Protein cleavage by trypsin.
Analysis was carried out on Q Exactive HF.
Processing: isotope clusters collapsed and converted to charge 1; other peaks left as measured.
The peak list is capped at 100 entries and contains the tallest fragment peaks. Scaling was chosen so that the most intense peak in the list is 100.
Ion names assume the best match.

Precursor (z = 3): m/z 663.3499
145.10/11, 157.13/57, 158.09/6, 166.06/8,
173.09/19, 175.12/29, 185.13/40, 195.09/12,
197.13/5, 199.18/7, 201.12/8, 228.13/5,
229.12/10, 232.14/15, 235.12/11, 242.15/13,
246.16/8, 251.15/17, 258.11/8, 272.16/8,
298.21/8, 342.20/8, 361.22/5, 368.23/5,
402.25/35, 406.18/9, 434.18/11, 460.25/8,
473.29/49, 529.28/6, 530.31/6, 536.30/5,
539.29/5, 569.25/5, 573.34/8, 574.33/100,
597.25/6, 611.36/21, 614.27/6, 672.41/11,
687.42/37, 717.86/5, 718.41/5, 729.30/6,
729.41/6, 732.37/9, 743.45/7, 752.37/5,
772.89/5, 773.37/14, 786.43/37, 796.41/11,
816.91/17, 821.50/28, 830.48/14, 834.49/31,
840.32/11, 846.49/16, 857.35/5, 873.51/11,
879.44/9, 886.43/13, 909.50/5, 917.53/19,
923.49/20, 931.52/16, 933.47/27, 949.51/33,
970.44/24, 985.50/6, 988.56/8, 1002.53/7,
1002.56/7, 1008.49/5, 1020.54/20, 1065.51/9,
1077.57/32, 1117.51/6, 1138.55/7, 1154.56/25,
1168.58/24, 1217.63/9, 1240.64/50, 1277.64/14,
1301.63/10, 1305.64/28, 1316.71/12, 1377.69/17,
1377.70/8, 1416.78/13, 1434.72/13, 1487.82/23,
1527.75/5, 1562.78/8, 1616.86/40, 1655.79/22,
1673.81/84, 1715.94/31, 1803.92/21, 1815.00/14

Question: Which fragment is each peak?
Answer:
* 145.10 = internal-TA-28
* 157.13 = a2
* 158.09 = y1-17
* 173.09 = internal-TA
* 175.12 = y1
* 185.13 = b2
* 195.09 = internal-GH
* 228.13 = internal-AGV
* 242.15 = internal-IQ
* 246.16 = y2
* 298.21 = b3
* 402.25 = y4
* 473.29 = y5
* 539.29 = y10^2
* 574.33 = y6
* 687.42 = y7
* 717.86 = y13^2
* 772.89 = y14-18^2
* 773.37 = y14-17^2
* 834.49 = y8
* 949.51 = y9
* 1077.57 = y10
* 1154.56 = b10
* 1240.64 = y11
* 1301.63 = b11
* 1377.69 = y12
* 1434.72 = y13
* 1562.78 = y14
* 1673.81 = y15-17
* 1803.92 = y16

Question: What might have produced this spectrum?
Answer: ALIQQGHYQDFLTAGVAR
Est. probability: 99%
Runners-up: -

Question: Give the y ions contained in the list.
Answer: y1, y2, y4, y5, y6, y7, y8, y9, y10, y11, y12, y13, y14 and y16.

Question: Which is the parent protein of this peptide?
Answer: EPTC-inducible aldehyde dehydrogenase (thcA, A0ABY3YSX5), residues 308 to 325.

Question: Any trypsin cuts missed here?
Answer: Zero missed sites.

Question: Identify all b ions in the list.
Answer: b2, b3, b10 and b11.